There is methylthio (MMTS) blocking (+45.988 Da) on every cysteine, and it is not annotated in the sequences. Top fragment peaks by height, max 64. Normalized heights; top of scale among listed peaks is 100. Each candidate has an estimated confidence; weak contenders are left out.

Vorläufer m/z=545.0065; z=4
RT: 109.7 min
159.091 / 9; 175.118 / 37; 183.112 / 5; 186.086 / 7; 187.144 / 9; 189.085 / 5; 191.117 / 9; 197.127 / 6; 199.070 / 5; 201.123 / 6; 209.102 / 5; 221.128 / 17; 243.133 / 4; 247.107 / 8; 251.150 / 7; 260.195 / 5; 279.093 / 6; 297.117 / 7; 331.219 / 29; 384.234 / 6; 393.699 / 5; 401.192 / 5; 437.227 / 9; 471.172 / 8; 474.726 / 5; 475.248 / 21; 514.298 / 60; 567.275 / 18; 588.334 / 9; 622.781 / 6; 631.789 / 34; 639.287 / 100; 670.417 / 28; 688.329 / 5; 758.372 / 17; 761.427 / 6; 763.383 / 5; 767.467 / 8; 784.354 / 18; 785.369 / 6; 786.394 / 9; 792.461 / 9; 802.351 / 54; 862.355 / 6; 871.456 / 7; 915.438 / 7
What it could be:
1. RFGYDYIEANFPEEDRR (99%)
Mods: none
Elemental formula: C97H137N27O31
Monoisotopic mass: 2175.9974 Da
Explained intensity: 49%
Bonds covered: 8 of 16
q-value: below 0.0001
Taxon: Saccharomyces cerevisiae
Measured neutral mass: 2175.997 Da
Stretches of unproven order: R1-D5, A9-N10, P12-D15
Ion assignments:
| m/z | ion |
|---|---|
| 175.118 | y1 |
| 186.086 | internal AN |
| 243.133 | internal IE |
| 331.219 | y2 |
| 401.192 | y6 2+ |
| 471.172 | internal PEED |
| 474.726 | y7 2+ |
| 567.275 | y9 2+ |
| 622.781 | y10-H2O 2+ |
| 631.789 | y10 2+ |
| 639.287 | b5 |
| 688.329 | y11 2+ |
| 802.351 | b6 |
| 915.438 | b7 |

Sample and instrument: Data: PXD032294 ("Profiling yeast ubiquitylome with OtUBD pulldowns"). The sample was prepared from Saccharomyces cerevisiae. Sample details: material: whole cell lysate, affinity pulldown eluate; medium: YPD; time: mid-exponential phase. Cleavage enzyme: trypsin. Data were collected on Q Exactive.